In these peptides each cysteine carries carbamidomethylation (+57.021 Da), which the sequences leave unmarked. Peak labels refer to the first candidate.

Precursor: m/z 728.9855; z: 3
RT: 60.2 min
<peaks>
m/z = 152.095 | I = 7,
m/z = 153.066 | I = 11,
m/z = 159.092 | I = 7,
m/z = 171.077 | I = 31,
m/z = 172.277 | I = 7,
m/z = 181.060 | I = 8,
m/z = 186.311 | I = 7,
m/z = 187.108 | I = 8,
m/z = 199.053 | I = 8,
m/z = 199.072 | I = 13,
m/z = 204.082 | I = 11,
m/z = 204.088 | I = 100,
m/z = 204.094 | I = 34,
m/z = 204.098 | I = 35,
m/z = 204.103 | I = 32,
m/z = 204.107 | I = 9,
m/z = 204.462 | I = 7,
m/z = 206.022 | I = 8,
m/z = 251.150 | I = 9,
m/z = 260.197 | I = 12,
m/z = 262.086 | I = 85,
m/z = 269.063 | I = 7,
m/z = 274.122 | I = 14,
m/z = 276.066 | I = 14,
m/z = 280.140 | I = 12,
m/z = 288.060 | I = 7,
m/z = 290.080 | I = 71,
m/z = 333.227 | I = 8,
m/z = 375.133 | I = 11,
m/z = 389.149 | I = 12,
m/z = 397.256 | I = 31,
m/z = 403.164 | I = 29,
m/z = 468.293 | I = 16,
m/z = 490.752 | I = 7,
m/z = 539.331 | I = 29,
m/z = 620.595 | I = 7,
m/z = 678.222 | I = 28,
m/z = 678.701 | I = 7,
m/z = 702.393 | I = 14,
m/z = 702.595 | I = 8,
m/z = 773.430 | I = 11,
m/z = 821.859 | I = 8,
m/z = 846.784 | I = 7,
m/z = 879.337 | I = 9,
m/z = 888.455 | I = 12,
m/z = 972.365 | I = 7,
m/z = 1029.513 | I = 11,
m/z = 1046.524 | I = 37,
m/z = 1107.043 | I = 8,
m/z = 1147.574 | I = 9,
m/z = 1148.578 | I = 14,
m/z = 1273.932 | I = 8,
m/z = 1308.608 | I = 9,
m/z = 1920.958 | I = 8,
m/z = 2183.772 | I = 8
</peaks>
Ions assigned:
  260.197 y2+
  397.256 y3+
  468.293 y4+
  539.331 y5+
  702.393 y6+
  773.430 y7+
  888.455 y8+
  1046.524 y10+
  1147.574 y11+
  290.080 b2+
  403.164 b3+
  678.222 b5+
  262.086 a2+
  251.150 int. HL
  274.122 int. LC
  276.066 int. CD
  280.140 int. AAH
  375.133 int. CDV
  389.149 int. LCD
Match: CELCDVTCTGTDAYAAHLK (0.99)
PTMs: only the fixed ones; Formula: C89H141N25O33S3; Calculated mass: 2183.9286 Da; Mass error: +2.8 ppm; Explained intensity: 48%; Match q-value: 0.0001; Precursor neutral mass: 2183.935 Da

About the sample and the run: Enzymatic digestion was performed using trypsin. Spectra were acquired on Q Exactive.